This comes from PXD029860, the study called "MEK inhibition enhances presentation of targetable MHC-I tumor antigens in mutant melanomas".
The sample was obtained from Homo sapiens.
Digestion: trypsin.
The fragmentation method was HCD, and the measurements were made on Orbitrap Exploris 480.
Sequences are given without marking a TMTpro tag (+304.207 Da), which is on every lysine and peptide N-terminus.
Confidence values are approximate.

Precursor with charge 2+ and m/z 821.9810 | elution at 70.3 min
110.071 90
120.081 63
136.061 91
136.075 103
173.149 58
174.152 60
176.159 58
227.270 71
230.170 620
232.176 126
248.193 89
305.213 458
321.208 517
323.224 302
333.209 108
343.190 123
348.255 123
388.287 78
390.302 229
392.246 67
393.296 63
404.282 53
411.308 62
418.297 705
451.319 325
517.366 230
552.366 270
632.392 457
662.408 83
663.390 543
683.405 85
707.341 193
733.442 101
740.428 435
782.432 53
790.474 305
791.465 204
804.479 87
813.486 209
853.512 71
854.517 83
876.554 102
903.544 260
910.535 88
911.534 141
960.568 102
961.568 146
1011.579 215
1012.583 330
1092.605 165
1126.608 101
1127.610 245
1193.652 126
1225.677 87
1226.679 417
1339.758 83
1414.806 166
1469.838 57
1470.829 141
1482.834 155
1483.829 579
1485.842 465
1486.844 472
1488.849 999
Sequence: LVDTGIGMTK
Confidence: likely, 65%
Close rivals: IVDTGIGMTK - unlikely, 25%
Measured neutral mass: 1641.947 Da
Interpreted peaks under the best match: 418.297: b1, 305.213: whole tag, 632.392: b3, 740.428: y4, 451.319: y1, 552.366: y2, 903.544: b6, 517.366: b2, 390.302: a1, 1011.579: y7, 960.568: b7, 733.442: b4, 1126.608: y8, 910.535: y6, 1225.677: y9, 683.405: y3, 853.512: y5